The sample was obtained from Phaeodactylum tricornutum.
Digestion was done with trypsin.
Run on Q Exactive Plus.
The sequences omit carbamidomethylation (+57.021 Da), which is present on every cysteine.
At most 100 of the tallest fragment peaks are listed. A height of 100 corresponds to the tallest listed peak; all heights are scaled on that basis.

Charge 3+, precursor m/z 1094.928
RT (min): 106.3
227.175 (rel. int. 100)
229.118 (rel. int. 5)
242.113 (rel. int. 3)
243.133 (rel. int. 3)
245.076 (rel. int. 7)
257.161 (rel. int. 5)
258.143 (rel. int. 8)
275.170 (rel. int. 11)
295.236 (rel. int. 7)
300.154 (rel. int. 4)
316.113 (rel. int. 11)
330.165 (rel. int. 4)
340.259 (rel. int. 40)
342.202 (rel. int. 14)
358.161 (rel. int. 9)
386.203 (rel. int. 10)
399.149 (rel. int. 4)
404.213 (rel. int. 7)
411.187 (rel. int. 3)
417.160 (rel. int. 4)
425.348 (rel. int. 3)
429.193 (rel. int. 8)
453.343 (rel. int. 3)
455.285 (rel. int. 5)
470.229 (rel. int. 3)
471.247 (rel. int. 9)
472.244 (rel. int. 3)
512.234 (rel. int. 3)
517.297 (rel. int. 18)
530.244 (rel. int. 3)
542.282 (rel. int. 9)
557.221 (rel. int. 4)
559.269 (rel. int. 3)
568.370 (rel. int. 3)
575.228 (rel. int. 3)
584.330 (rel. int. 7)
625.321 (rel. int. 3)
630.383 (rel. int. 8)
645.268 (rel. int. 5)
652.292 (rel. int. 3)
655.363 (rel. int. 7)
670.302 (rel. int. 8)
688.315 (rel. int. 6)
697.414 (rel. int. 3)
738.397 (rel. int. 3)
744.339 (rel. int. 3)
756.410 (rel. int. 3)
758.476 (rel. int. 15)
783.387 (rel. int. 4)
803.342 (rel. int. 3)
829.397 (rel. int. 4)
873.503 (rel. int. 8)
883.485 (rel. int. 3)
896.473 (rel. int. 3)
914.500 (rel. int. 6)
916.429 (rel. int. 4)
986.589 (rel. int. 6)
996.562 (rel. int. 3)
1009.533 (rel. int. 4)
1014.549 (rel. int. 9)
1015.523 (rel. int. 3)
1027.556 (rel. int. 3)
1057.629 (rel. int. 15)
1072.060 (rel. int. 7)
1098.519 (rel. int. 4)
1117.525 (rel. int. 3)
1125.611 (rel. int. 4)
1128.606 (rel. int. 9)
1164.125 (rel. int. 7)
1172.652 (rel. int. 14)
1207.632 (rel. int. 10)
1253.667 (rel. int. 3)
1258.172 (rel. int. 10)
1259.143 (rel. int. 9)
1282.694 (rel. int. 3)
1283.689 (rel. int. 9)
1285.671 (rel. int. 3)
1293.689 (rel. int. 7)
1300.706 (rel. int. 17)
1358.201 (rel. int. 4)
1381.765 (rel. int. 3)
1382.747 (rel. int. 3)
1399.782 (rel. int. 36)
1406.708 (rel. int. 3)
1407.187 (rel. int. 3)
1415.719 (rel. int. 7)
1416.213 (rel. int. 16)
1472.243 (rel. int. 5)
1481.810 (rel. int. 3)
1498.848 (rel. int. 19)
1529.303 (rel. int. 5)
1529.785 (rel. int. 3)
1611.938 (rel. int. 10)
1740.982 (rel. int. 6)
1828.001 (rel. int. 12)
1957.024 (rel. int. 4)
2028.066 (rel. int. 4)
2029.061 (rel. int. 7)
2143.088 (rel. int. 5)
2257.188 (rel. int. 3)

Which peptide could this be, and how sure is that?
ILLLDEATSALDAESELVVQDALDKILEQK (confidence 99%)

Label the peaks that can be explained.
y2 at 275.170; y3 at 404.213; y4 at 517.297; y5 at 630.383; y6 at 758.476; y7 at 873.503; y8 at 986.589; y9 at 1057.629; y10 at 1172.652; y11 at 1300.706; y12 at 1399.782; y13 at 1498.848; y14 at 1611.938; y15 at 1740.982; y16 at 1828.001; y16^2 at 914.500; y17 at 1957.024; y18 at 2028.066; y18^2 at 1014.549; y19 at 2143.088; y19^2 at 1072.060; y20^2 at 1128.606; y21^2 at 1164.125; y22^2 at 1207.632; y23^2 at 1258.172; y24^2 at 1293.689; y25^2 at 1358.201; y26^2 at 1415.719; y27^2 at 1472.243; b2 at 227.175; b3 at 340.259; b4 at 453.343; b5 at 568.370; b6 at 697.414; b10 at 1027.556; y2-18 at 257.161; y2-17 at 258.143; y3-18 at 386.203; y11-18 at 1282.694; y11-17 at 1283.689; y12-18 at 1381.765; y12-17 at 1382.747; y13-17 at 1481.810; y26-18^2 at 1406.708; y26-17^2 at 1407.187; a4 at 425.348; LD internal at 229.118; EL internal at 243.133; DE internal at 245.076; ALD internal at 300.154; DEA internal at 316.113; SEL internal at 330.165; LLD internal at 342.202; LDE internal at 358.161; DEAT internal at 417.160; LLLD internal at 455.285; LLDE internal at 471.247; y26^2 iso1 at 1416.213; y18 iso1 at 2029.061

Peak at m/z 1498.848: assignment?
That's y13 at m/z 1498.848, in other words the last 13 residues (VVQDALDKILEQK), charge 1+.

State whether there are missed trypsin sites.
The sequence shows 1: after K25.